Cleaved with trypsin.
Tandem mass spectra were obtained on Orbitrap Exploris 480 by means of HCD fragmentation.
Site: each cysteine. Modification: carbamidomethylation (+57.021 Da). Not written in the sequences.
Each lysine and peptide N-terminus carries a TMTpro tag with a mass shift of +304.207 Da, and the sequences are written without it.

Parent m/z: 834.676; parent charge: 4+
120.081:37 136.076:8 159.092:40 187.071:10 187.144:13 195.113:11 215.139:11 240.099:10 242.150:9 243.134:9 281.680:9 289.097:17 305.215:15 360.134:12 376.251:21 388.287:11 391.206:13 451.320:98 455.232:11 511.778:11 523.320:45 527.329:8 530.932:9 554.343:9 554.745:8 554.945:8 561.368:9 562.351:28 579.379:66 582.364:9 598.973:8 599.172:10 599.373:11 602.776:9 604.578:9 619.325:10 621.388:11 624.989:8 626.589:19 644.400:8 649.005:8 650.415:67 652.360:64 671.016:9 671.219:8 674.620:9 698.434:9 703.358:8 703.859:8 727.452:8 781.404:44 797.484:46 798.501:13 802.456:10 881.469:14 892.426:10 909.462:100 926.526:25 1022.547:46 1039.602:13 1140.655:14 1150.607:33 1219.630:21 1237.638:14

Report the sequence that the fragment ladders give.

Precursor record: m/z 834.676 | charge 4+ | neutral mass 3334.675 Da.

Reading the y ions from the C-terminus, with water plus a proton (19.018) as the start:
y1 451.320: +432.302 = K(+304.21)
y2 579.379: +128.059 = Q
y3 650.415: +71.036 = A
y4 797.484: +147.069 = F
y5 926.526: +129.042 = E
y6 1039.602: +113.076 = L/I
y7 1140.655: +101.053 = T
MH+ exceeds the last y ion by 2195.03, corresponding to an open gap

b ladder, read from the N-terminal end, beginning with a proton (1.007):
b1 376.251: +375.244 = A with the terminal +304.21
b2 523.320: +147.069 = F
b3 652.360: +129.040 = E
b4 781.404: +129.044 = E
b5 909.462: +128.058 = Q
b6 1022.547: +113.085 = L/I
b7 1150.607: +128.060 = Q
b8 1237.638: +87.031 = S

Joining the ladders at b 1237.638 and y 1140.655: 958.40 = an open gap

The steps fix AFEEQLQS<958.40>TLEFAQK, where a mass stands for residues that they leave open. I and L are not distinguished.

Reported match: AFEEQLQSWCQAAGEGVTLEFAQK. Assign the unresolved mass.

958.40 = WC[+57.0215]QAAGEGV (calculated 958.397)
The whole peptide comes to 3334.679 Da, against 3334.675 measured.

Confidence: 99%
Peak labels:
* 451.320 = y1
* 579.379 = y2
* 650.415 = y3
* 797.484 = y4
* 926.526 = y5
* 1039.602 = y6
* 1140.655 = y7
* 376.251 = b1
* 523.320 = b2
* 652.360 = b3
* 781.404 = b4
* 909.462 = b5
* 1022.547 = b6
* 1150.607 = b7
* 1237.638 = b8
* 561.368 = y2-H2O
* 562.351 = y2-NH3
* 281.680 = y2-NH3 2+
* 1219.630 = b8-H2O
* 881.469 = a5
* 187.071 = internal GE
* 187.144 = internal TL-CO
* 215.139 = internal TL
* 242.150 = internal QL
* 243.134 = internal LE
* 289.097 = internal CQ
* 360.134 = internal CQA
* 120.081 = Imm-F
* 159.092 = Imm-W
* 305.215 = whole tag